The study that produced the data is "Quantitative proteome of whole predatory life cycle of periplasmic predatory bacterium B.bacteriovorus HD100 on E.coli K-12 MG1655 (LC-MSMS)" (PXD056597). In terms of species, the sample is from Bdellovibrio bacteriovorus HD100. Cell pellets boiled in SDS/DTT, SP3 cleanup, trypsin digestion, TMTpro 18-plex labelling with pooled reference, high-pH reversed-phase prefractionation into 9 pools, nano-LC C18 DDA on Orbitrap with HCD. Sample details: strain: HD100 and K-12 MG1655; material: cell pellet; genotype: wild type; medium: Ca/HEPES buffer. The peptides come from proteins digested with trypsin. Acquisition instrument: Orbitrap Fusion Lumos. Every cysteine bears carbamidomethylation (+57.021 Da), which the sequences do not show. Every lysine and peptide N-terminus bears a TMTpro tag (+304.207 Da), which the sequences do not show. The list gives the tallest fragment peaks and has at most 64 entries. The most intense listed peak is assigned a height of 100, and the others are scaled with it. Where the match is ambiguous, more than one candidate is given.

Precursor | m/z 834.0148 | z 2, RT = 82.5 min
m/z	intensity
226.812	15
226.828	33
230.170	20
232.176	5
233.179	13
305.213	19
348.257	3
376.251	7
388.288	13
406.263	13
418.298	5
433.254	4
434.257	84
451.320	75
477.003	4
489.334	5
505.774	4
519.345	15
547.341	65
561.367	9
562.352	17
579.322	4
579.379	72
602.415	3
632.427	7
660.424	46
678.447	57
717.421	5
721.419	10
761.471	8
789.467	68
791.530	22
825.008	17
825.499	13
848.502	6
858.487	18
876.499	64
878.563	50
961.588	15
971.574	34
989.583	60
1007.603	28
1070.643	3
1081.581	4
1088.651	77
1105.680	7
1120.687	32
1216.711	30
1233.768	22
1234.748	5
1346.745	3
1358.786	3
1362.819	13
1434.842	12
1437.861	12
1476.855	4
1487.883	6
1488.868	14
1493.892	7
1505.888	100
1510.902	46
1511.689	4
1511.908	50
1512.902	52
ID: EILESLVQK
Assignment confidence: 99%
Not ruled out: none
Modified residues: only the fixed ones
Molecular formula: C63[13C]14H133N13[15N]4O22
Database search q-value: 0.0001
Neutral mass: 1666.015 Da
Order not fixed by the main ion series: none
Peak assignments: 305.213 is tag ion | 406.263 is a1 | 434.257 is b1 | 451.320 is y1 | 519.345 is a2 | 547.341 is b2 | 561.367 is y2-H2O | 562.352 is y2-NH3 | 579.379 is y2 | 632.427 is a3 | 660.424 is b3 | 678.447 is y3 | 761.471 is a4 | 789.467 is b4 | 791.530 is y4 | 825.008 is p-H2O++ | 825.499 is p-NH3++ | 848.502 is a5 | 858.487 is b5-H2O | 876.499 is b5 | 878.563 is y5 | 961.588 is a6 | 971.574 is b6-H2O | 989.583 is b6 | 1007.603 is y6 | 1070.643 is b7-H2O | 1088.651 is b7 | 1120.687 is y7 | 1216.711 is b8 | 1233.768 is y8